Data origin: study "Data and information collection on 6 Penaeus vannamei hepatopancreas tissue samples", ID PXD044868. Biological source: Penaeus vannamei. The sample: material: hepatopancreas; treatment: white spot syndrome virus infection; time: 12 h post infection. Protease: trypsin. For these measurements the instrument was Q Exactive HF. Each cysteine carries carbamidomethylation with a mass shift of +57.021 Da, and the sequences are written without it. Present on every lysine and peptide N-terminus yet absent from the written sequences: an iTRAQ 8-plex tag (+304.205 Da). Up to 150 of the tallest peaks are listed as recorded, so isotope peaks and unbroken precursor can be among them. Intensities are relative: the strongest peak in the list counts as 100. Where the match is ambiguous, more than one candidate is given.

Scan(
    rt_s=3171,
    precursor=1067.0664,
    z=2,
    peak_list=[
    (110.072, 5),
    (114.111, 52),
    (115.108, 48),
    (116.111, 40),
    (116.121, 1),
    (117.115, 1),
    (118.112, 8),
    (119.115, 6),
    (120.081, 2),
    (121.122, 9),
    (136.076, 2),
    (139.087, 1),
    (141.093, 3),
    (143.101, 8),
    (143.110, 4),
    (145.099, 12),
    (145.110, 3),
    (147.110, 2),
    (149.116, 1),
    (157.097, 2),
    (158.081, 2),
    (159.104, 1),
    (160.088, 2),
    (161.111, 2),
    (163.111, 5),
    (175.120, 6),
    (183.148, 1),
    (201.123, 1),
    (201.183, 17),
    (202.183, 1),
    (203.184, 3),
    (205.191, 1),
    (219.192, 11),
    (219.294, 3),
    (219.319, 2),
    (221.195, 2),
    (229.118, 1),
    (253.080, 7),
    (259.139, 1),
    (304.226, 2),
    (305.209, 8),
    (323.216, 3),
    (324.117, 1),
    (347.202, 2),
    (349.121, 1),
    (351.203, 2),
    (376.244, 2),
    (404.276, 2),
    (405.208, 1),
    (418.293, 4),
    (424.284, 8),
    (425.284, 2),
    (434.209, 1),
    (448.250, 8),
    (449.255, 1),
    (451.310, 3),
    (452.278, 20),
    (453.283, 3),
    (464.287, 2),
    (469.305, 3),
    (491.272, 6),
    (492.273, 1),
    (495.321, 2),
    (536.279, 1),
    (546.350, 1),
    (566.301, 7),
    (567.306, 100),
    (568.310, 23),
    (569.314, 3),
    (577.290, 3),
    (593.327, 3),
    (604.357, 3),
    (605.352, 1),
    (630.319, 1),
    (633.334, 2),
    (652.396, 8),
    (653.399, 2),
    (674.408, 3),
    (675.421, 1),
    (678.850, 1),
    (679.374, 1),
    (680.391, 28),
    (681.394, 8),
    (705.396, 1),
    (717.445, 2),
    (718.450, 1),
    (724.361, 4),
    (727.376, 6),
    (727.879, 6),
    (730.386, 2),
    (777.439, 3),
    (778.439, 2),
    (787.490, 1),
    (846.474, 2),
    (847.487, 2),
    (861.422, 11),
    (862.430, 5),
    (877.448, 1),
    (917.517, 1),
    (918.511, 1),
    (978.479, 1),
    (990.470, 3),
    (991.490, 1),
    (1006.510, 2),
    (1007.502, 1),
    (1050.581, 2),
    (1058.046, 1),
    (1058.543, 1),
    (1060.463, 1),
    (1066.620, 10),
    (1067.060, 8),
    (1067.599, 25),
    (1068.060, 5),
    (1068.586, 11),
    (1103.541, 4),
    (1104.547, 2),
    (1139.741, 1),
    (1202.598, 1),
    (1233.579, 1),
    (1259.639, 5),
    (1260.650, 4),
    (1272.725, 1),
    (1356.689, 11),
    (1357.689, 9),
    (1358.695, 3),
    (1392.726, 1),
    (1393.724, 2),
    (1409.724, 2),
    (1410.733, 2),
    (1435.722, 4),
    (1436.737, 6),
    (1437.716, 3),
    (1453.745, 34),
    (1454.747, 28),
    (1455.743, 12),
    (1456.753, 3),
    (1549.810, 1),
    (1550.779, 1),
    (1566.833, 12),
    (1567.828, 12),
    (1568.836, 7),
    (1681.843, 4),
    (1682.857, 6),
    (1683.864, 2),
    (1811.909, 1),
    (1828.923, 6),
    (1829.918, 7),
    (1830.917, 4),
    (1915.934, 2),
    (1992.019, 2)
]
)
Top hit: FDLPPGVLEHFETATR (prob. 0.99)
Theoretical neutral mass: 2132.1209 Da
Error: -1.2 ppm
Share of listed intensity explained: 71%
Measured neutral mass: 2132.118 Da
Peaks accounted for: 110.07 H immonium, 114.11 reporter ion, 115.11 reporter ion, 116.11 reporter ion, 116.12 reporter ion, 117.12 reporter ion, 118.11 reporter ion, 119.12 reporter ion, 121.12 reporter ion, 157.10 internal GV, 175.12 y1, 201.12 internal DL-CO, 229.12 internal DL, 259.14 y2-NH3, 347.20 y3, 351.20 internal PPGV, 424.28 a1, 425.28 a1 13C, 448.25 y4, 449.26 y4 13C, 452.28 b1, 453.28 b1 13C, 464.29 internal PPGVL, 567.31 b2, 568.31 b2 13C, 569.31 b2 13C2, 577.29 y5, 593.33 internal PPGVLE, 630.32 y11²⁺, 633.33 internal PGVLEH, 652.40 a3, 653.40 a3 13C, 678.85 y12²⁺, 680.39 b3, 681.39 b3 13C, 705.40 b10²⁺, 724.36 y6, 727.38 y13²⁺, 727.88 y13²⁺ 13C, 777.44 b4, 778.44 b4 13C, 861.42 y7, 862.43 y7 13C, 990.47 y8, 1058.05 precursor-H2O²⁺, 1058.54 precursor-H2O²⁺ 13C, 1067.06 precursor²⁺, 1103.54 y9, 1104.55 y9 13C, 1202.60 y10, 1259.64 y11, 1260.65 y11 13C, 1272.73 b9, 1356.69 y12, 1357.69 y12 13C, 1358.70 y12 13C2, 1435.72 y13-H2O, 1436.74 y13-NH3, 1453.75 y13, 1454.75 y13 13C, 1455.74 y13 13C2, 1456.75 y13 13C3, 1549.81 y14-NH3, 1566.83 y14, 1567.83 y14 13C, 1568.84 y14 13C2, 1681.84 y15, 1682.86 y15 13C, 1683.86 y15 13C2